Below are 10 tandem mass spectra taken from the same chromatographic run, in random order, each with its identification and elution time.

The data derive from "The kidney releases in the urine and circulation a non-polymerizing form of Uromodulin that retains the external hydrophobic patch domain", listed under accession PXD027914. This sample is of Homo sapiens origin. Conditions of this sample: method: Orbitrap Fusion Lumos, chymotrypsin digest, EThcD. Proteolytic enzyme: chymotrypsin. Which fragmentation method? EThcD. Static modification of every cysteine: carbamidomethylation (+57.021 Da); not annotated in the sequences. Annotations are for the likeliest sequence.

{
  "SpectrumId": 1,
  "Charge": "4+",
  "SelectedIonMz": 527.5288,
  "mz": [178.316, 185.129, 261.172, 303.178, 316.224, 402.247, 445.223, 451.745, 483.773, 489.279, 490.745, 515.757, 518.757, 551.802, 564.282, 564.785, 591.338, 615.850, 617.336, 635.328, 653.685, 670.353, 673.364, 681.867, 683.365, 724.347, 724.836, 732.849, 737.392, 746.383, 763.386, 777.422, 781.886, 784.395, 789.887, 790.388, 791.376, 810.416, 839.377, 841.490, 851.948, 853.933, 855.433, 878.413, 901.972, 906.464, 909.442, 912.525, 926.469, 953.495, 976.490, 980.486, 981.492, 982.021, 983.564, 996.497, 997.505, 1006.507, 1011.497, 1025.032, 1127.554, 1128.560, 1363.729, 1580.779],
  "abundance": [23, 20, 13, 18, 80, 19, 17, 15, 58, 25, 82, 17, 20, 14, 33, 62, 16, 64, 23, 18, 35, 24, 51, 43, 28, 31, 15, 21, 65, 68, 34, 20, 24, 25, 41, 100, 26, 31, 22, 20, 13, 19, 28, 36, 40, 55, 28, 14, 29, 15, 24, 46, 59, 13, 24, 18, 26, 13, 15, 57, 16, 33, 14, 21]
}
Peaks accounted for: 303.18 -> c2+; 402.25 -> c3+; 451.75 -> c7++; 489.28 -> c4+; 551.80 -> c9++; 615.85 -> c10++; 617.34 -> c5+; 635.33 -> z5+; 653.69 -> c16+++; 673.36 -> c11++; 681.87 -> z11++; 737.39 -> c12++; 746.38 -> c6+; 763.39 -> z6+; 810.42 -> z13++; 853.93 -> z14++; 878.41 -> z7+; 901.97 -> c15++; 1006.51 -> z8+; 1363.73 -> z11+H+
Putative peptide: ERVSQERTVKDQDITRF
Posterior probability: 99%
tR = 21.1 min

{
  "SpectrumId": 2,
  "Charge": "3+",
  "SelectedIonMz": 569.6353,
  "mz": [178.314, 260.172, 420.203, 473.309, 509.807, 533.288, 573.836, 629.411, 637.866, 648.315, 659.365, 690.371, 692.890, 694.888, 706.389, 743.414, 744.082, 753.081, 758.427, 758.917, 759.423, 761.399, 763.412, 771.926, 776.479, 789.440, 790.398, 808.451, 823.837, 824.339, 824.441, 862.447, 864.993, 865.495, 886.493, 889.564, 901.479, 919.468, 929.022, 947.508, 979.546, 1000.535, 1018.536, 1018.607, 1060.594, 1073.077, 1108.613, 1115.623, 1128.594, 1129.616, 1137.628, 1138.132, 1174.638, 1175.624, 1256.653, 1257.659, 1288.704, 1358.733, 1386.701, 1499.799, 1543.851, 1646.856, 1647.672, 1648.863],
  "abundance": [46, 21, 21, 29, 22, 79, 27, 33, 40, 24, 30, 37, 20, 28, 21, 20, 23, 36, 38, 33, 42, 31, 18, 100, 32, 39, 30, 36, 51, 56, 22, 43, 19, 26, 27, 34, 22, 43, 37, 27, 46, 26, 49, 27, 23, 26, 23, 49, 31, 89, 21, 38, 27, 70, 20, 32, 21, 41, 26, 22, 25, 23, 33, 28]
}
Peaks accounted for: 260.17 -> c2+; 420.20 -> c3+; 533.29 -> c4+; 648.32 -> c5+; 690.37 -> z6+; 692.89 -> c12++; 706.39 -> y6+; 743.41 -> c13++; 761.40 -> c6+; 763.41 -> b14++; 771.93 -> c14++; 789.44 -> z7+; 862.45 -> c7+; 919.47 -> c8+; 947.51 -> z9+; 1018.54 -> c9+; 1060.59 -> z10+; 1174.64 -> c10+; 1175.62 -> z11+; 1288.70 -> z12+
Putative peptide: KNCIDITGVRLPTGY
Posterior probability: 99%
tR = 84.5 min

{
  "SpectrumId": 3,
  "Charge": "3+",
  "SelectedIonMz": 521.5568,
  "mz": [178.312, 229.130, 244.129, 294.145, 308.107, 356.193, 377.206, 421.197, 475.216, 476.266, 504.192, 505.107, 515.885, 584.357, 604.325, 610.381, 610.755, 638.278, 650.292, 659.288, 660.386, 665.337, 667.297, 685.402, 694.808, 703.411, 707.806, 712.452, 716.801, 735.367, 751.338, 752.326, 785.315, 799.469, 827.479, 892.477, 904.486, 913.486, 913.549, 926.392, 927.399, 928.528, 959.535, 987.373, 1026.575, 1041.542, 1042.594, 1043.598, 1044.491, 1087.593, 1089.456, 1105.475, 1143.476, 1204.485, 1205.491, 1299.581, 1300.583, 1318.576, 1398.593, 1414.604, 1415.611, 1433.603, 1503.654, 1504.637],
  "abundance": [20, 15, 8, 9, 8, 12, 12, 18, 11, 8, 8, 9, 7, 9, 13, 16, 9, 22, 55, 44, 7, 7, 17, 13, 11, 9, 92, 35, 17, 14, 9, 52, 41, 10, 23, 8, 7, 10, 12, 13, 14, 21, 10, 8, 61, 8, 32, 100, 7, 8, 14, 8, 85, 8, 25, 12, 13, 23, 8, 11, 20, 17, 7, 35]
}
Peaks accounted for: 421.20 -> z3+; 475.22 -> c4+; 515.89 -> parent-NH3+++; 610.76 -> y9++; 638.28 -> c5+; 650.29 -> c10++; 659.29 -> z10++; 665.34 -> z5+H+; 667.30 -> y10++; 707.81 -> c11++; 716.80 -> z11++; 785.32 -> c6+; 926.39 -> z7+; 927.40 -> z7+H+; 987.37 -> c8+; 1089.46 -> z8+; 1105.48 -> y8+; 1143.48 -> c9+; 1204.49 -> z9+; 1205.49 -> z9+H+; 1299.58 -> c10+; 1300.58 -> c10+ isotope; 1318.58 -> z10+H+; 1414.60 -> c11+; 1433.60 -> z11+H+
Putative peptide: NDLDYM[Oxidation]DSRRDF
Posterior probability: 99%
tR = 35.9 min

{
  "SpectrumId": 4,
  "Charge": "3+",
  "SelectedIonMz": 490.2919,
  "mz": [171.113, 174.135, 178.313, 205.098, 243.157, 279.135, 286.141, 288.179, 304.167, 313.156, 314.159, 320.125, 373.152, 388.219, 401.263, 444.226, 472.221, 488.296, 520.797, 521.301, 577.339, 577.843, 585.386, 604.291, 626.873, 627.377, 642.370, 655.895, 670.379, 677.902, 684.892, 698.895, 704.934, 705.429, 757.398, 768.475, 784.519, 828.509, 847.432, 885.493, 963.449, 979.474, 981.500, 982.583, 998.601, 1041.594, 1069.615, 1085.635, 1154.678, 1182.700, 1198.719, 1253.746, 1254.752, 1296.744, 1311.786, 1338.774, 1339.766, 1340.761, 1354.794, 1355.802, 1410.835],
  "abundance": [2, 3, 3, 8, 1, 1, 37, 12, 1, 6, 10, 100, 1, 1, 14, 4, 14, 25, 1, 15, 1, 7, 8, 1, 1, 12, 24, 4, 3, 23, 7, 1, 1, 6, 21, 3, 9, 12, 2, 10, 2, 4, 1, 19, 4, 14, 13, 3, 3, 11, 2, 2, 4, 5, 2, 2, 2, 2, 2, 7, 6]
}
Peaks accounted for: 174.14 -> c1+; 243.16 -> a2+; 288.18 -> c2+; 304.17 -> b6-H2O++; 401.26 -> c3+; 488.30 -> c4+; 521.30 -> c9++; 577.84 -> c10++; 585.39 -> z5+; 627.38 -> c11++; 642.37 -> c6+; 677.90 -> c12++; 757.40 -> c7+; 828.51 -> z7+; 885.49 -> c8+; 982.58 -> z9+; 998.60 -> y9+; 1041.59 -> c9+; 1069.62 -> z10+; 1085.64 -> y10+; 1154.68 -> c10+; 1182.70 -> z11+; 1198.72 -> y11+; 1253.75 -> c11+; 1296.74 -> z12+; 1354.79 -> c12+
Putative peptide: RNLSGPDKRLVTL
Posterior probability: 99%
tR = 29.6 min

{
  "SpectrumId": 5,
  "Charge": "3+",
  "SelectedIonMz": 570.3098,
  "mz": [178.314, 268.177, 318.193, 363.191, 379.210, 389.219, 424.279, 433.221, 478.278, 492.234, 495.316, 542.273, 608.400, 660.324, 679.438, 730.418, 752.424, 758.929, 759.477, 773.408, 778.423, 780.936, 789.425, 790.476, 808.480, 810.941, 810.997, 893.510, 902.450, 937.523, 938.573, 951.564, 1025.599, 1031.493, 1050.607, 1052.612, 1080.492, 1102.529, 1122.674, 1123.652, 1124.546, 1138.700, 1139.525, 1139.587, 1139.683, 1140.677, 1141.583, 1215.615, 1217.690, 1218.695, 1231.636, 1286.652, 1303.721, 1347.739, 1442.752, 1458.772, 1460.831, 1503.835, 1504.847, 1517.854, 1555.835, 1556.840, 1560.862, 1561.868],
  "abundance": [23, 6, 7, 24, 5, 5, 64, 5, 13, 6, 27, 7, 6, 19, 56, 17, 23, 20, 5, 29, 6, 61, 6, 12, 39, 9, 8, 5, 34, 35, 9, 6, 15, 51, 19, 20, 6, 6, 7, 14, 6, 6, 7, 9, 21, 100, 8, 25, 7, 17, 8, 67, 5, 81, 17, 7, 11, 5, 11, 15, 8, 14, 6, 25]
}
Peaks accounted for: 268.18 -> c2+; 363.19 -> z3+; 379.21 -> y3+; 424.28 -> c3+; 492.23 -> z4+; 495.32 -> c4+; 608.40 -> c5+; 660.32 -> z6+; 679.44 -> c6+; 752.42 -> c13++; 773.41 -> z7+; 778.42 -> z14++; 780.94 -> c14++; 789.43 -> y7+; 808.48 -> c7+; 902.45 -> z8+; 937.52 -> c8+; 1031.49 -> z9+; 1050.61 -> c9+; 1102.53 -> z10+; 1215.62 -> z11+; 1217.69 -> c11-H+; 1218.70 -> c11+; 1231.64 -> y11+; 1286.65 -> z12+; 1347.74 -> c12+; 1442.75 -> z13+; 1458.77 -> y13+; 1503.84 -> c13+; 1555.84 -> z14+; 1556.84 -> z14+H+; 1560.86 -> c14+
Putative peptide: HIRAIAEELAPERGF
Posterior probability: 99%
tR = 57.8 min

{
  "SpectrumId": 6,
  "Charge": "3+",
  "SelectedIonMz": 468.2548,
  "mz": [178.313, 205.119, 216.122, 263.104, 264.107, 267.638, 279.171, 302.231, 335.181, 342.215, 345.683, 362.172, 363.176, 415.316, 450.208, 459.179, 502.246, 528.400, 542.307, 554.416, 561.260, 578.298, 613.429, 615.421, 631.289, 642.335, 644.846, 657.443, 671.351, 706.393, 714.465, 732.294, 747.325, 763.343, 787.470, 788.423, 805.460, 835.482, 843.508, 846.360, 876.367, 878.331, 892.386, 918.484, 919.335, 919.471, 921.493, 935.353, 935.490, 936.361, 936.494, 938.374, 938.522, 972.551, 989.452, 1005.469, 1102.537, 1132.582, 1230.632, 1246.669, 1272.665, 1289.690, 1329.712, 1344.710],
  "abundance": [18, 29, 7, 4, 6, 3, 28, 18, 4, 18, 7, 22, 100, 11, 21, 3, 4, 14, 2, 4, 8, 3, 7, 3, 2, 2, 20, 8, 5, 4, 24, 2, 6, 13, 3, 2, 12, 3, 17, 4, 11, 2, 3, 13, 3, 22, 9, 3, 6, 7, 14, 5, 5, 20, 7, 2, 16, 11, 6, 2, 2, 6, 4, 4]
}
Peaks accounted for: 302.23 -> c2+; 415.32 -> c3+; 528.40 -> c4+; 561.26 -> z4+; 644.85 -> c10++; 657.44 -> c5+; 714.47 -> c6+; 747.33 -> z6+; 763.34 -> y6+; 843.51 -> c7+; 876.37 -> z7+; 892.39 -> y7+; 972.55 -> c8+; 989.45 -> z8+; 1005.47 -> y8+; 1102.54 -> z9+; 1132.58 -> c9+; 1230.63 -> z10+
Putative peptide: RKLLEGEECRL
Posterior probability: 99%
tR = 18.2 min

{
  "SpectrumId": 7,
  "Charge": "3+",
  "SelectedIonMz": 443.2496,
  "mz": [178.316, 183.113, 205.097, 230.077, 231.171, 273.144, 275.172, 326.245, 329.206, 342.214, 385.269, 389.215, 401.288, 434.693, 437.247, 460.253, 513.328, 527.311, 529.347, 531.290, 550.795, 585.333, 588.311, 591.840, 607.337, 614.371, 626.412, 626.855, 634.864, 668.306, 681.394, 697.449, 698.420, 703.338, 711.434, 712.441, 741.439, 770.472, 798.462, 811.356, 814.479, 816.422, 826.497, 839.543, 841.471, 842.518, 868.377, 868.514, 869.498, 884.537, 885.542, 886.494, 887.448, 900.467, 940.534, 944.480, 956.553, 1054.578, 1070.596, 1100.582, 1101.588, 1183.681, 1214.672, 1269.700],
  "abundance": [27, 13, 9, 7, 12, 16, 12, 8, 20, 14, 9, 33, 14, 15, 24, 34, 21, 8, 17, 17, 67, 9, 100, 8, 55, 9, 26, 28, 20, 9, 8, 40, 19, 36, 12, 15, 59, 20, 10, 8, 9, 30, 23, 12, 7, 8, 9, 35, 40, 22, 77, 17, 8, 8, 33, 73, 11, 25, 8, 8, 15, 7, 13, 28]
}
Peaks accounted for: 275.17 -> c2+; 385.27 -> z3+; 389.22 -> c3+; 401.29 -> y3+; 437.25 -> parent-H2O+++; 460.25 -> c4+; 513.33 -> z4+; 529.35 -> y4+; 531.29 -> c5+; 550.80 -> c10++; 588.31 -> c6+; 591.84 -> z11++; 607.34 -> c11++; 626.41 -> z5+; 668.31 -> b7-H2O+; 703.34 -> c7+; 741.44 -> z6+; 798.46 -> z7+; 814.48 -> y7+; 816.42 -> c8+; 869.50 -> z8+; 940.53 -> z9+; 944.48 -> c9+; 956.55 -> y9+; 1054.58 -> z10+; 1070.60 -> y10+; 1100.58 -> c10+; 1183.68 -> z11+H+
Putative peptide: EKNAAGDLQRLL
Posterior probability: 99%
tR = 53.6 min

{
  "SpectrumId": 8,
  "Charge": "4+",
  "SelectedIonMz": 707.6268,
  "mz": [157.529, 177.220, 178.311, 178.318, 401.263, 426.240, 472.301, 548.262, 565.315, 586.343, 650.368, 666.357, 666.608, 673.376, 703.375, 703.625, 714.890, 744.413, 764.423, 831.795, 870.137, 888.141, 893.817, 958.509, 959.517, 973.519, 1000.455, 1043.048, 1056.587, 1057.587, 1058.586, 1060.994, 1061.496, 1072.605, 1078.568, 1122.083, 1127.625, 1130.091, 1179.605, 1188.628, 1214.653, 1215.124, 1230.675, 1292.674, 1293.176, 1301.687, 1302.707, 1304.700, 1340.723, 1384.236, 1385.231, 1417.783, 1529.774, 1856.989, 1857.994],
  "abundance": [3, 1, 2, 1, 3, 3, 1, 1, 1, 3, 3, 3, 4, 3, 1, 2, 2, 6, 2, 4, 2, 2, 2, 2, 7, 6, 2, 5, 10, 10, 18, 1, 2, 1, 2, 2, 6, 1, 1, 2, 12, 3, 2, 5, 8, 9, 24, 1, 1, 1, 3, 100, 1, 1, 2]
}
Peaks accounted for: 401.26 -> c3+; 472.30 -> c4+; 565.32 -> c11++; 586.34 -> c5+; 650.37 -> c13++; 673.38 -> c6+; 703.38 -> parent-NH3++++; 703.63 -> parent-NH3++++ isotope; 714.89 -> c14++; 744.41 -> c7+; 764.42 -> c15++; 831.80 -> c25+++; 870.14 -> c26+++; 888.14 -> b27+++; 893.82 -> c27+++; 973.52 -> c10+; 1043.05 -> z21++; 1072.61 -> b22-NH3++; 1078.57 -> z22++; 1122.08 -> z23++; 1130.09 -> y23++; 1292.67 -> z26++; 1293.18 -> z26++ isotope; 1304.70 -> c26++; 1529.77 -> z15+; 1856.99 -> z18+H+; 1857.99 -> z18+H+ isotope
Putative peptide: QVRANSAGATRAVEVLPKAGALNSNDAF
Posterior probability: 99%
tR = 69.0 min

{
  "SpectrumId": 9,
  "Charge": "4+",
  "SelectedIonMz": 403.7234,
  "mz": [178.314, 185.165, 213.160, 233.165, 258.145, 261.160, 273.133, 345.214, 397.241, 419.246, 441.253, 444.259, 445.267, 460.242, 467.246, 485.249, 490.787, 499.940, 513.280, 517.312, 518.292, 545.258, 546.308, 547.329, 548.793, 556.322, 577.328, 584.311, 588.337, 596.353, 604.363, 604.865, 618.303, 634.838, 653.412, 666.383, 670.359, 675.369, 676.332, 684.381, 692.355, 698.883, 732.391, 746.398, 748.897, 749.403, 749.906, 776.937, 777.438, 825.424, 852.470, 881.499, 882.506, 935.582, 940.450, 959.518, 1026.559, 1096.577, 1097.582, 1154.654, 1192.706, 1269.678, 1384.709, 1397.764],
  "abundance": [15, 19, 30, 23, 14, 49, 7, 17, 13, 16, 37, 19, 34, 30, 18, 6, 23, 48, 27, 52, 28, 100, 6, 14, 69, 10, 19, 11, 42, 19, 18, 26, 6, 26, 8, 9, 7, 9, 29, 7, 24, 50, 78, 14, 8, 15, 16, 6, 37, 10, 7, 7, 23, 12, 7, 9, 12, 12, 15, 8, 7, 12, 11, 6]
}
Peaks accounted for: 185.17 -> a2+; 213.16 -> b2+; 345.21 -> c3+; 441.25 -> z8++; 445.27 -> y4-NH3+; 460.24 -> c4+; 467.25 -> y13+++; 499.94 -> c14+++; 513.28 -> z10++; 517.31 -> z5+; 548.79 -> c10++; 577.33 -> z11++; 584.31 -> c11++; 588.34 -> c5+; 634.84 -> c12++; 675.37 -> c6+; 692.36 -> z13++; 698.88 -> c13++; 732.39 -> c7+; 748.90 -> z14++; 749.40 -> c14++; 749.91 -> c14++ isotope; 881.50 -> z8+; 882.51 -> z8+H+; 959.52 -> c9+; 1026.56 -> z10+H+; 1096.58 -> c10+; 1097.58 -> c10+ isotope; 1154.65 -> z11+H+; 1269.68 -> z12+H+; 1384.71 -> z13+H+
Putative peptide: VIDDKSGNIHATKTL
Posterior probability: 99%
tR = 15.9 min

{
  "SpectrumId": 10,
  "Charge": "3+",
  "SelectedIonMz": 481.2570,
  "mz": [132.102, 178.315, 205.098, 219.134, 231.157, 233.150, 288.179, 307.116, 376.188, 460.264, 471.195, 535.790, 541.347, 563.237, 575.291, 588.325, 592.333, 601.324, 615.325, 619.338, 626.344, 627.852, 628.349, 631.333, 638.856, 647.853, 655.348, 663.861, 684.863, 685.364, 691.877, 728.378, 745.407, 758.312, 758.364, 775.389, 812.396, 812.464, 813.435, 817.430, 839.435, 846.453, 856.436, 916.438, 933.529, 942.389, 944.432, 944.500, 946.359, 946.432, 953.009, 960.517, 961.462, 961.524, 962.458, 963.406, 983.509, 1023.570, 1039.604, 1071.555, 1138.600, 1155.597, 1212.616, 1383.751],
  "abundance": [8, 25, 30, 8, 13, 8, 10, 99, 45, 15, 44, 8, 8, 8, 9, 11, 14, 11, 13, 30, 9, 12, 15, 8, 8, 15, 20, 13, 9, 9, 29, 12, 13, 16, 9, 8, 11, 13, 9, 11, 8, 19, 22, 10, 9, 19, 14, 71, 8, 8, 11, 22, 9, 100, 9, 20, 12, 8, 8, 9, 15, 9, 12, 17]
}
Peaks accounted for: 205.10 -> y1+; 231.16 -> c2+; 288.18 -> c3+; 460.26 -> c5+; 535.79 -> c11++; 575.29 -> c6+; 592.33 -> c12++; 619.34 -> b13++; 626.34 -> z6+; 627.85 -> c13++; 628.35 -> c13++ isotope; 684.86 -> z13++; 685.36 -> z13++ isotope; 817.43 -> c8+; 983.51 -> z9+; 1155.60 -> z11+; 1212.62 -> z12+
Putative peptide: GRGATDNKGPVLAW
Posterior probability: 99%
tR = 40.0 min